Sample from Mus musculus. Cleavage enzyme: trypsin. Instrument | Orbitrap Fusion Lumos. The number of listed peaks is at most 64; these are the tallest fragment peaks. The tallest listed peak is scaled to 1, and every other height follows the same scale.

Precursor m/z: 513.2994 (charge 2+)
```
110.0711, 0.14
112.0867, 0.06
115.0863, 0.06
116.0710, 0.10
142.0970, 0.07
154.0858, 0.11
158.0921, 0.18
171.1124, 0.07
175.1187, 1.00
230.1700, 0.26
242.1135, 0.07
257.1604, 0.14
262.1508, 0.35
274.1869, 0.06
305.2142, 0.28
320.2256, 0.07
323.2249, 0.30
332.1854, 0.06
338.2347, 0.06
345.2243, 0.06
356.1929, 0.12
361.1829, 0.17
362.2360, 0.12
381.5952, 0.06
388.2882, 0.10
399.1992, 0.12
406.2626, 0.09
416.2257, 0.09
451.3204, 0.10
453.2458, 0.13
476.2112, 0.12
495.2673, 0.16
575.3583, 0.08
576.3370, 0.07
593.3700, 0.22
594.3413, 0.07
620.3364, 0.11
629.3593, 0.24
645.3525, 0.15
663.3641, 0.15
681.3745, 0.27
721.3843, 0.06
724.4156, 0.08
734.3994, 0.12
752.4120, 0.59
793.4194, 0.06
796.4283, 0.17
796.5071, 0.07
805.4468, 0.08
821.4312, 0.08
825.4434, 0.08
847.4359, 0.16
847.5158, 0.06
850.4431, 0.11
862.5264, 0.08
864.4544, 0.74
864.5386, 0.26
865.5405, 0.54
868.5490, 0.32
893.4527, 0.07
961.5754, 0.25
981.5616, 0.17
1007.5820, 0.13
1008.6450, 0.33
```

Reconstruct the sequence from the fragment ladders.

The neutral mass of the precursor (m/z 513.2994, 2+) is 1024.584 Da.

The y series is read from the C-terminus and starts from water plus a proton (19.018):
y1 175.1187: +156.1009 = R
y2 274.1869: +99.0682 = V
y3 345.2243: +71.0374 = A
y(n) 620.3364: +275.1121 = a gap (could be F + Q, or M(+15.99) + Q, in either order)
Step from the last y ion to MH+: 405.26 = T with the terminal +304.21

Reading the b ions from the N-terminus, with a proton (1.007) as the start:
b1 406.2626: +405.2553 = T with the terminal +304.21
b3 594.3413: +188.0787 = a gap (could be G + M, or S + T, in either order)
b4 681.3745: +87.0332 = S
b5 752.4120: +71.0375 = A
Difference between MH+ less water and the last b ion: 255.17 = a gap (could be R + V, in either order)

Putting the steps together: (tmtpro)-T[188.0787]SAVR. This is not a full sequence.

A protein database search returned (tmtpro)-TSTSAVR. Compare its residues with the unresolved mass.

188.0787 = ST (calculated 188.080)
The peptide's calculated mass is 1024.584 Da.

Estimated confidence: high
Interpreted peaks: y(1) = 175.1187, y(2) = 274.1869, y(3) = 345.2243, y(6) = 620.3364, b(1) = 406.2626, b(3) = 594.3413, b(4) = 681.3745, b(5) = 752.4120, y(1)-NH3 = 158.0921, y(2)-NH3 = 257.1604, b(3)-H2O = 576.3370, b(4)-H2O = 663.3641, b(5)-H2O = 734.3994, a(5) = 724.4156, immonium R-NH3 = 112.0867, intact tag = 305.2142